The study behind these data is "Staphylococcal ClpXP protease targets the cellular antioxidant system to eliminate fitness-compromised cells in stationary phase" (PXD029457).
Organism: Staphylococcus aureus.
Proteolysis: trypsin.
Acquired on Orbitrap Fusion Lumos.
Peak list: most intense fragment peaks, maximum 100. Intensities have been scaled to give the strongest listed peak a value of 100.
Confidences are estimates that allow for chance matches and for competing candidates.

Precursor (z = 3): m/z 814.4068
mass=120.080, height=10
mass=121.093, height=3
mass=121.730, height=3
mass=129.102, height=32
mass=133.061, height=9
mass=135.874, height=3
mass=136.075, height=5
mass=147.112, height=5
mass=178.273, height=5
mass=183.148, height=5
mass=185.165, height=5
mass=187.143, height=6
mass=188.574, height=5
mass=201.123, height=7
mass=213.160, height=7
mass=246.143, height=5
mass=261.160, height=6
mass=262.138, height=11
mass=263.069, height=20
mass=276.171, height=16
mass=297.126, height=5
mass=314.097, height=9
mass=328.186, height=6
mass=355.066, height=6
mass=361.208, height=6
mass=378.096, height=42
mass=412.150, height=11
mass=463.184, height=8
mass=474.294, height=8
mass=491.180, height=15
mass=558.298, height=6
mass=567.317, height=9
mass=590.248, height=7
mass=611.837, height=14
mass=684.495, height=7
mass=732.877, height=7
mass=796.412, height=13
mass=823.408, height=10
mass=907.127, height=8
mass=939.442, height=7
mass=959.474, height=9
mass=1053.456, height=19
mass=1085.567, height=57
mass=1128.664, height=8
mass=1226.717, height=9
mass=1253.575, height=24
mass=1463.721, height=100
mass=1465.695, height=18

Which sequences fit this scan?
M[Oxidation]DDIVLFKPLSIDDMSMIVDK
How sure: 99%

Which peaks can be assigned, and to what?
ion	m/z
imm(F)	120.080
y1-H2O+	129.102
y1+	147.112
internal-IV-CO	185.165
internal-LS	201.123
internal-IV	213.160
internal-LF	261.160
y2+	262.138
b2+	263.069
internal-FK	276.171
b3-CH4SO+	314.097
internal-DIV	328.186
y3+	361.208
b3+	378.096
a4+	463.184
y4+	474.294
b4+	491.180
b5+	590.248
y14++	796.412
y7+	823.408
y9+	1053.456
y11+	1253.575
y13+	1463.721

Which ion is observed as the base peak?
m/z 1463.721 = y13+; the last 13 residues (PLSIDDMSMIVDK), charge 1+.